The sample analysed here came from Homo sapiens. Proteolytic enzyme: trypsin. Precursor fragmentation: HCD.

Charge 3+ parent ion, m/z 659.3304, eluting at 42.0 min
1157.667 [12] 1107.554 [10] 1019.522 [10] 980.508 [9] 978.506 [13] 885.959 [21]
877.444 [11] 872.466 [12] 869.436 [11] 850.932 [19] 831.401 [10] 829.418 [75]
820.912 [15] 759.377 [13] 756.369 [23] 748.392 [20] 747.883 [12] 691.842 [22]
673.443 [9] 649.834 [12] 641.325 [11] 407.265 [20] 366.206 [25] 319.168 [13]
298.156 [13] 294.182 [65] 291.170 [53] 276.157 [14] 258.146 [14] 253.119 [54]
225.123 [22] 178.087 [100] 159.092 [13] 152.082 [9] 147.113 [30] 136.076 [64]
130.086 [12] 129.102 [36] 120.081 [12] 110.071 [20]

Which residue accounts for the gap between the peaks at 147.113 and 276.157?
The gap amounts to 129.044; the matching residue is glutamate (E) at residue mass 129.043.

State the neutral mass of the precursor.
Multiplying (m/z − 1.00728) by 3 gives a neutral mass of 1974.969 Da.

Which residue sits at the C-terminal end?
It is lysine (K).

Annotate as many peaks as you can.
147.113 y1 +K | 276.157 y2 +E | 641.325 y5 +HID | 869.436 y7 +ID | 747.883 y12++ | 829.418 y13++ +Y | 885.959 y14++ +L | 319.168 b2 +(+42.01)-YL | 1107.554 b8 | 850.932 b13++ | 129.102 y1-H2O | 130.086 y1-NH3 | 258.146 y2-H2O | 820.912 y13-NH3++ | 877.444 y14-NH3++ | 178.087 a1 | 291.170 a2 | 110.071 immonium H | 136.076 immonium Y

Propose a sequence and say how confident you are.
(+42.01)-YLYLRNNQIDHIDEK - almost certain

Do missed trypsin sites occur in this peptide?
1 left uncut: after R5.